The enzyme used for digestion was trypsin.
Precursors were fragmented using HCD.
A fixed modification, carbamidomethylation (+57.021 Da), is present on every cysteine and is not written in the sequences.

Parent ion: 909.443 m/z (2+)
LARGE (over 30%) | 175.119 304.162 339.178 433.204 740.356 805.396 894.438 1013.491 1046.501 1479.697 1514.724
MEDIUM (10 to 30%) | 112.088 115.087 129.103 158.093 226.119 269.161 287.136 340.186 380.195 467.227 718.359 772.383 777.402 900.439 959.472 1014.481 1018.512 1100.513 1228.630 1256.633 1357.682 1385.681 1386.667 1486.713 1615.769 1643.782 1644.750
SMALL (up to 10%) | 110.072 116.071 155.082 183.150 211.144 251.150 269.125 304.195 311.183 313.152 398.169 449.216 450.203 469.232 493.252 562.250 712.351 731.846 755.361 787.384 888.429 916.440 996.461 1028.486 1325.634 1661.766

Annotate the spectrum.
[(175.119, "y1"), (304.162, "y2"), (433.204, "y3"), (562.250, "y4"), (772.383, "y6"), (916.440, "y8"), (1013.491, "y9"), (1100.513, "y10"), (1325.634, "y12"), (1479.697, "y14"), (740.356, "y14^2"), (339.178, "b3"), (493.252, "b5"), (718.359, "b7"), (805.396, "b8"), (959.472, "b10"), (1046.501, "b11"), (1256.633, "b13"), (1385.681, "b14"), (1514.724, "b15"), (158.093, "y1-17"), (287.136, "y2-17"), (755.361, "y6-17"), (996.461, "y9-17"), (731.846, "y14-17^2"), (787.384, "b8-18"), (1028.486, "b11-18"), (155.082, "a2"), (311.183, "a3"), (777.402, "a8"), (1018.512, "a11"), (1357.682, "a14"), (900.439, "prec-18^2"), (183.150, "internal-PL-28"), (211.144, "internal-PL"), (226.119, "internal-PQ"), (313.152, "internal-PQS"), (340.186, "internal-PLE"), (380.195, "internal-PGPQ"), (467.227, "internal-PGPQS"), (469.232, "internal-PLEE"), (112.088, "immonium R-17")]

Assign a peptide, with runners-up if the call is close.
(pyro)-QARPGPQSPGSPLEEER
Probability correct: 99%

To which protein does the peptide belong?
Putative neutrophil cytosol factor 1B (NCF1B, A6NI72), residues 339 to 355; it is shared, with other genes numbering 2.

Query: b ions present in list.
b3, b5, b7, b8, b10, b11, b13, b14 and b15.

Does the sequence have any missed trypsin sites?
No site was missed.